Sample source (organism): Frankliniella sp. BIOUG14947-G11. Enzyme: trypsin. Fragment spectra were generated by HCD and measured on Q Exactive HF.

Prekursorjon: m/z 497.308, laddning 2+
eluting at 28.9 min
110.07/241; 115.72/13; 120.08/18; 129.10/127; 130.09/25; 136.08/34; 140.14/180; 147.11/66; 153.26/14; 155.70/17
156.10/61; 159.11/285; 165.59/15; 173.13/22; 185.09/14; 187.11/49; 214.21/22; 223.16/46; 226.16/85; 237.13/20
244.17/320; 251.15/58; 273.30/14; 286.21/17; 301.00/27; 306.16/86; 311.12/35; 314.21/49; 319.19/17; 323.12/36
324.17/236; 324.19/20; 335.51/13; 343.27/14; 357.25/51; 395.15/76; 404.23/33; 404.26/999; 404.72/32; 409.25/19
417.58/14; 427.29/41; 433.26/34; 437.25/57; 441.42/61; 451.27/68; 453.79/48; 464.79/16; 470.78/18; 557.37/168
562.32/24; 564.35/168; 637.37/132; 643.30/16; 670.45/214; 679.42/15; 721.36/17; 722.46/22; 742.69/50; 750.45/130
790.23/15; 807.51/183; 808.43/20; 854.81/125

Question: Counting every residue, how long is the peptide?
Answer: 8 residues in total.

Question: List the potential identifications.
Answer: SVHIK[+72.0211]LPK
Confidence: 0.90

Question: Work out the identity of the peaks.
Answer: y1 = 147.11 | y2 = 244.17 | y3 = 357.25 | y4 = 557.37 | y5 = 670.45 | y6 = 807.51 | y6++ = 404.26 | y7++ = 453.79 | b2 = 187.11 | b3 = 324.17 | b4 = 437.25 | b5 = 637.37 | b5++ = 319.19 | b6 = 750.45 | y1-H2O = 129.10 | y1-NH3 = 130.09 | y2-H2O = 226.16 | b3-H2O = 306.16 | a2 = 159.11 | a6 = 722.46 | internal HI-CO = 223.16 | internal VH = 237.13 | internal HI = 251.15 | internal IK[+72.0211]-CO = 286.21 | internal IK[+72.0211] = 314.21 | internal IK[+72.0211]L = 427.29 | internal HIK[+72.0211] = 451.27 | internal HIK[+72.0211]L = 564.35 | H immonium = 110.07

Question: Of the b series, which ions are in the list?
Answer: b2, b3, b4, b5 and b6.

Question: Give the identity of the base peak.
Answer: m/z 404.26 is labelled y6++, which refers to the last 6 residues (HIKLPK), charge 2+.

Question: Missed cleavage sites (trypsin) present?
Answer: None present.